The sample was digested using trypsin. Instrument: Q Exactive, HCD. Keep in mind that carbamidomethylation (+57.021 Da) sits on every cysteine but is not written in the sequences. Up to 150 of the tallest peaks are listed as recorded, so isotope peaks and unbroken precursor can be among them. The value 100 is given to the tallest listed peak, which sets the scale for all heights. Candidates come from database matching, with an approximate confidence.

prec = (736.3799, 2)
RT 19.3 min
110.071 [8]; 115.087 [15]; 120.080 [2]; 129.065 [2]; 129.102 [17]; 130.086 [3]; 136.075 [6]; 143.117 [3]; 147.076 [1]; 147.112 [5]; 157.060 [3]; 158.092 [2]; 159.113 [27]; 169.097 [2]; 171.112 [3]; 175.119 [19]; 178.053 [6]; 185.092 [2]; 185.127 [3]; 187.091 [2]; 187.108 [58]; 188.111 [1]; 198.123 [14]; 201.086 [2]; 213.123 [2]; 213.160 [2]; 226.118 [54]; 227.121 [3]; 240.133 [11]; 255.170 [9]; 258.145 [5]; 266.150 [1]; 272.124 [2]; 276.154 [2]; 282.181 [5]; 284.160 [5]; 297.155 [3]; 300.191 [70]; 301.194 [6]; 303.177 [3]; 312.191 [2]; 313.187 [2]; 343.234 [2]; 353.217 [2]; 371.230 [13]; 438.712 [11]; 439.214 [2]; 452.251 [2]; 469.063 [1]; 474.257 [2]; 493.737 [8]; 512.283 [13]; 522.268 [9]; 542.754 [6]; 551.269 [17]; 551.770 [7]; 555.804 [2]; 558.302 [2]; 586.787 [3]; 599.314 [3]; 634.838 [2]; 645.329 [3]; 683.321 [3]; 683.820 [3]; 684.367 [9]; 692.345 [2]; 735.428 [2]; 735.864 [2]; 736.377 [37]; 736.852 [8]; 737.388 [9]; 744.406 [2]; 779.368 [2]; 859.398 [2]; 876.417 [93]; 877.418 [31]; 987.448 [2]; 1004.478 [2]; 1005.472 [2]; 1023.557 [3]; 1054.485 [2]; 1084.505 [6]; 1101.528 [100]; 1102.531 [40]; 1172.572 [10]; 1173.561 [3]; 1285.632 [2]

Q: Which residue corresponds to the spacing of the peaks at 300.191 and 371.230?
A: For a gap of 71.039, the match is alanine (A), with residue mass 71.037.

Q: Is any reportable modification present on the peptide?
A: No modification to report.

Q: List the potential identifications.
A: SVLAPQPSTSNSQR
Probability correct: 99%

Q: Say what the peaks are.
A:
158.092	y1-NH3
159.113	a2
169.097	b2-H2O
175.119	y1
185.092	int PS
185.127	int LA
187.108	b2
188.111	b2 13C
198.123	int PQ-CO
213.160	int VL
226.118	int PQ
227.121	int PQ 13C
282.181	b3-H2O
297.155	int APQ
300.191	b3
301.194	b3 13C
303.177	y2
343.234	a4
353.217	b4-H2O
371.230	b4
438.712	y8++
439.214	y8++ 13C
493.737	y9-H2O++
542.754	y10-NH3++
551.269	y10++
551.770	y10++ 13C
586.787	y11++
736.377	parent++
779.368	y7
859.398	y8-NH3
876.417	y8
877.418	y8 13C
987.448	y9-NH3
1004.478	y9
1084.505	y10-NH3
1101.528	y10
1102.531	y10 13C
1172.572	y11

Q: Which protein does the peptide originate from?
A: Proline/serine-rich coiled-coil protein 1 (PSRC1, Q6PGN9), residues 249 to 262.